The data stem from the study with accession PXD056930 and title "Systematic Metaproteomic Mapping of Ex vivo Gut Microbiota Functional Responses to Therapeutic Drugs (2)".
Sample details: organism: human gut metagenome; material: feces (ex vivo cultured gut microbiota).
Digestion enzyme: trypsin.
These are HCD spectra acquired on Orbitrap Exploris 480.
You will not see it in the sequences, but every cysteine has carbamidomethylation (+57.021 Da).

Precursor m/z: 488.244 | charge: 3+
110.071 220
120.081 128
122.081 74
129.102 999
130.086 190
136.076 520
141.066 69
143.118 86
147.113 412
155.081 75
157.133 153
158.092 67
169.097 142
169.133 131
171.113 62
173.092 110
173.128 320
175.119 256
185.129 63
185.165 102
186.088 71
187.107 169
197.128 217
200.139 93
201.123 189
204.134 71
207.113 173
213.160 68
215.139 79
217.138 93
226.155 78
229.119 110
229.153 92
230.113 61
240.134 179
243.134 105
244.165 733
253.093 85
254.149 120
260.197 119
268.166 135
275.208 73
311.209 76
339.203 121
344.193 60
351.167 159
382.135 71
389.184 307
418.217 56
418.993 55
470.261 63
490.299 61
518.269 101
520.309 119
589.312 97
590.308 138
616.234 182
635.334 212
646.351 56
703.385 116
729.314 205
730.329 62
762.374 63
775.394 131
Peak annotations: y1 at 147.113; y2 at 275.208; y4++ at 217.138; y5 at 520.309; y6 at 635.334; b5 at 616.234; b6 at 729.314; y1-H2O at 129.102; y1-NH3 at 130.086; a2 at 207.113; internal-DHE at 382.135; Imm-H at 110.071; Imm-Y at 136.076
Sequence: AYDHELVDSSAKK [confident]
Chemical formula: C63H99N17O23
Theoretical neutral mass: 1461.7100 Da
Explained intensity: 35%
Bond coverage: 7 of 12
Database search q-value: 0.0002
Precursor neutral mass: 1461.710 Da
Order taken from the database: A1-E5, S10-A11